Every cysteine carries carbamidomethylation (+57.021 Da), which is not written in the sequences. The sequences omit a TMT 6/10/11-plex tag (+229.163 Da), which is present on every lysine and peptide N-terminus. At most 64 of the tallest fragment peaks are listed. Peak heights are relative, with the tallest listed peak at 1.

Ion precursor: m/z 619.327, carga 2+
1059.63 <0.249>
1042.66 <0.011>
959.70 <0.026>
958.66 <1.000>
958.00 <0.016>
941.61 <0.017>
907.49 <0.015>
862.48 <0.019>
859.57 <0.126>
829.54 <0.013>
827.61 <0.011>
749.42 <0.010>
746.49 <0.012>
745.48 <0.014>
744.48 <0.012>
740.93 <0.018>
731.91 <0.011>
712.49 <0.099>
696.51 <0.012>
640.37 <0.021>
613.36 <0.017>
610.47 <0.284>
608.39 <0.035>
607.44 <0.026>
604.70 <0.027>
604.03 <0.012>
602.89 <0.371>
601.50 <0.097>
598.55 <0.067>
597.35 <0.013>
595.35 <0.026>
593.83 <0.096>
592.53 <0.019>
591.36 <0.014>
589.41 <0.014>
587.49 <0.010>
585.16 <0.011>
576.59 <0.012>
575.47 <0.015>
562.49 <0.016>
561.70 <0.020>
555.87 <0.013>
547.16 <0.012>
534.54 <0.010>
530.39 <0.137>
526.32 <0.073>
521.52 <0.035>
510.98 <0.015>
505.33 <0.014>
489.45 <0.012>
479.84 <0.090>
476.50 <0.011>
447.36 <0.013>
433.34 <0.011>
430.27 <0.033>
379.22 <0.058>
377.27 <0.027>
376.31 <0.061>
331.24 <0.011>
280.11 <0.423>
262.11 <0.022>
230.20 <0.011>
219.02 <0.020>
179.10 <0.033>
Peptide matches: {"TGPLNFVTC": "almost certain"}
Mods: only the fixed ones | Chemical formula: C52[13C]4H89N12[15N]O16S | Calculated mass: 1236.6375 Da | Explained intensity: 61% | Backbone bonds with an ion: 5 of 8 | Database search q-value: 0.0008 | Protein: Ester hydrolase C11orf54 (C11orf54, Q9H0W9) | Residues: 179-187 | Organism: Homo sapiens | Precursor neutral mass: 1236.639 Da
Identified fragments:
1059.63 <0.249> b8
1042.66 <0.011> n/a
959.70 <0.026> b7 isotope
958.66 <1.000> b7
958.00 <0.016> n/a
941.61 <0.017> n/a
907.49 <0.015> n/a
862.48 <0.019> n/a
859.57 <0.126> b6
829.54 <0.013> n/a
827.61 <0.011> n/a
749.42 <0.010> n/a
746.49 <0.012> n/a
745.48 <0.014> n/a
744.48 <0.012> n/a
740.93 <0.018> n/a
731.91 <0.011> n/a
712.49 <0.099> b5
696.51 <0.012> n/a
640.37 <0.021> y5
613.36 <0.017> n/a
610.47 <0.284> p-H2O++
608.39 <0.035> n/a
607.44 <0.026> n/a
604.70 <0.027> n/a
604.03 <0.012> n/a
602.89 <0.371> n/a
601.50 <0.097> n/a
598.55 <0.067> b4
597.35 <0.013> n/a
595.35 <0.026> n/a
593.83 <0.096> n/a
592.53 <0.019> n/a
591.36 <0.014> n/a
589.41 <0.014> n/a
587.49 <0.010> n/a
585.16 <0.011> n/a
576.59 <0.012> n/a
575.47 <0.015> n/a
562.49 <0.016> n/a
561.70 <0.020> n/a
555.87 <0.013> n/a
547.16 <0.012> n/a
534.54 <0.010> n/a
530.39 <0.137> n/a
526.32 <0.073> y4
521.52 <0.035> n/a
510.98 <0.015> n/a
505.33 <0.014> n/a
489.45 <0.012> n/a
479.84 <0.090> n/a
476.50 <0.011> n/a
447.36 <0.013> n/a
433.34 <0.011> n/a
430.27 <0.033> n/a
379.22 <0.058> y3
377.27 <0.027> n/a
376.31 <0.061> n/a
331.24 <0.011> n/a
280.11 <0.423> y2
262.11 <0.022> y2-H2O
230.20 <0.011> n/a
219.02 <0.020> n/a
179.10 <0.033> y1

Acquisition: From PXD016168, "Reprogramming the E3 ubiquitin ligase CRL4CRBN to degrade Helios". Derived from Homo sapiens. Sample conditions: run type: fraction series; strain: Jurkat; material: cells; health: T-cell acute lymphoblastic leukemia cell line; time: 4 hours; tmt channels: vehicle (DMSO) x3, ALV1 1 µM, ALV2 1 µM; fraction: 23. enzyme=trypsin. Fragmentation was carried out by CID, with Orbitrap Fusion Lumos as the instrument. Expect fragment mass errors of up to 0.5 m/z.